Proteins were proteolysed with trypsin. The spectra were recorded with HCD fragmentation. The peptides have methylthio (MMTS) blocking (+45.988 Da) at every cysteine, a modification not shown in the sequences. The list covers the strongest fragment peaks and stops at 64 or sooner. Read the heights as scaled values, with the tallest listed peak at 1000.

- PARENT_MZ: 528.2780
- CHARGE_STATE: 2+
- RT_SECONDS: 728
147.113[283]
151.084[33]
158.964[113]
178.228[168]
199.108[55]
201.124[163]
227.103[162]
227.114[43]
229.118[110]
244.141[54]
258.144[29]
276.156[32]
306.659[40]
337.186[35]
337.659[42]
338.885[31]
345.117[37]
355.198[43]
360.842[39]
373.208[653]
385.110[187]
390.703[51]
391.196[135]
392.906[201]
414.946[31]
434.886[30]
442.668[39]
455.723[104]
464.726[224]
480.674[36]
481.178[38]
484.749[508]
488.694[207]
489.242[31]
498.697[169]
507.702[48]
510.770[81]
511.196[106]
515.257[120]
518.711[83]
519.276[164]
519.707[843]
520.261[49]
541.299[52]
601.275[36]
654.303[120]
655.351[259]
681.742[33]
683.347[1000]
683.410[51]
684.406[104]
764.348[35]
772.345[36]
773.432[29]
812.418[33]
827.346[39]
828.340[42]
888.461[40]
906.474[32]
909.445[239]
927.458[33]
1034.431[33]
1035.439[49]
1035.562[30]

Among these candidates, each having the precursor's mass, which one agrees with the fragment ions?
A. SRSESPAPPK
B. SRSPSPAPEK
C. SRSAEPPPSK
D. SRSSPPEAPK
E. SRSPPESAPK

Choice B (SRSPSPAPEK). In terms of matched b and y ions, the counts are 4 for A, 11 for B, 4 for C, 7 for D and 4 for E.

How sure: high
Labelled peaks:
| m/z | ion |
|---|---|
| 147.11 | y1 |
| 227.11 | b2-NH3 |
| 244.14 | b2 |
| 258.14 | y2-H2O |
| 276.16 | y2 |
| 306.66 | b6++ |
| 355.20 | y3-H2O |
| 373.21 | y3 |
| 390.70 | b8++ |
| 515.26 | b5 |
| 519.28 | precursor-H2O++ |
| 541.30 | y5 |
| 655.35 | a7 |
| 683.35 | b7 |
| 812.42 | y8 |
| 909.45 | b9 |